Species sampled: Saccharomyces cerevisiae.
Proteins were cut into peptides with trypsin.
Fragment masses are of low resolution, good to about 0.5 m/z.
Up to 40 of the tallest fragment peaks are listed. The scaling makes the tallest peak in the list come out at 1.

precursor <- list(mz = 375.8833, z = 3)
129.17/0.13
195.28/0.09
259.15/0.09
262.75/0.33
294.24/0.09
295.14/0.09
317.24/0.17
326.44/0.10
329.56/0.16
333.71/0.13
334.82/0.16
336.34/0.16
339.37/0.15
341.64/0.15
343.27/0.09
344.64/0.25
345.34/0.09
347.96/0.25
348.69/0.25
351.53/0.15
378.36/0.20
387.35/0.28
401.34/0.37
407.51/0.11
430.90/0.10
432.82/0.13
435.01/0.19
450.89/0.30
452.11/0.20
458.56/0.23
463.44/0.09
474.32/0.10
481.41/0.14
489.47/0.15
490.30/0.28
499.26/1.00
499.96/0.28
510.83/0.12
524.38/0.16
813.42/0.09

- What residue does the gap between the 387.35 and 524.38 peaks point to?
  The two peaks differ by 137.03; this matches histidine (H), residue mass 137.06.

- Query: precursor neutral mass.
  By the relation M = (m/z − 1.00728) × 3, M is 1124.628 Da.

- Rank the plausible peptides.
  KPSTSTHLVR
Conf.: 0.99
Alternatives: none in contention

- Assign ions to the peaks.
  y9^2+ (499.26) | y4^2+ (262.75) | y8^2+ (450.89) | y3 (387.35) | y4 (524.38) | y7^2+ (407.51) | y7 (813.42) | b3-H2O or y8-H2O^3+ (295.14)

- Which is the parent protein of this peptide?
  Heat shock transcription factor (HSF1, P10961), residues 85 to 94.

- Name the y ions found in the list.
  y3, y4, y7, y8 and y9.

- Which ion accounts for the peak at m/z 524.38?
  What appears at m/z 524.38 is y4, namely the last 4 residues (HLVR), charge 1+.